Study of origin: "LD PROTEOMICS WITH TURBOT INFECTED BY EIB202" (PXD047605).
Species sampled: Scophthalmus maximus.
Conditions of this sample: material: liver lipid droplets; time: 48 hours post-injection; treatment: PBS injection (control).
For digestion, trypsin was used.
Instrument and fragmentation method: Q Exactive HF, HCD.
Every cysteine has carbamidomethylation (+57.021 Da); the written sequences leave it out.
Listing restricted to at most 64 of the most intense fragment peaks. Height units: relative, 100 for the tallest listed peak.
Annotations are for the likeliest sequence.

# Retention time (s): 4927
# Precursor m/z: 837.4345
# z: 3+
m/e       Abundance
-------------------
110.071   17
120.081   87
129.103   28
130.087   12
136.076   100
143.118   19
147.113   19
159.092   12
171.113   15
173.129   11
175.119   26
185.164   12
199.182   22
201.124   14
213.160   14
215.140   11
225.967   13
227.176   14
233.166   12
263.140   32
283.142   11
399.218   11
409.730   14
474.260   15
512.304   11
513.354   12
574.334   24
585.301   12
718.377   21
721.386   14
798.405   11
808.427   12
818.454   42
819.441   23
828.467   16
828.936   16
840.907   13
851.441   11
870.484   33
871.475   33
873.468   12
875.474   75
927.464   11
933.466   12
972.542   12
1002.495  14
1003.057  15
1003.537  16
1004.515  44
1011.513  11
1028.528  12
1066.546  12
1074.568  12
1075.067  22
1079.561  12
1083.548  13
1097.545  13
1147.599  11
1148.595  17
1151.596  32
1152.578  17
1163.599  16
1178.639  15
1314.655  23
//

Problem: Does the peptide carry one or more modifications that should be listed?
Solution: None.

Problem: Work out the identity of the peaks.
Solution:
mz,ion
175.119,y1 +R
574.334,y5
721.386,y6 +F
818.454,y7 +P
409.730,y7^2
875.474,y8 +G
1004.515,y9 +E
1151.596,y10 +F
1314.655,y11 +Y
171.113,b2 +GI
399.218,b4 +ID
512.304,b5 +L
1083.548,b10
851.441,b8-NH3
1066.546,b10-NH3
1178.639,b11-H2O
143.118,a2
173.129,int(SI-CO)
185.164,int(LV-CO)
199.182,int(II-CO)
201.124,int(SI)
213.160,int(LV)
215.140,int(TI)
227.176,int(II)
120.081,F immonium
136.076,Y immonium

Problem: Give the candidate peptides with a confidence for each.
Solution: GIIDLVQEQSIYFEGPFGQTIR - secure

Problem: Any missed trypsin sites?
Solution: Count: 0.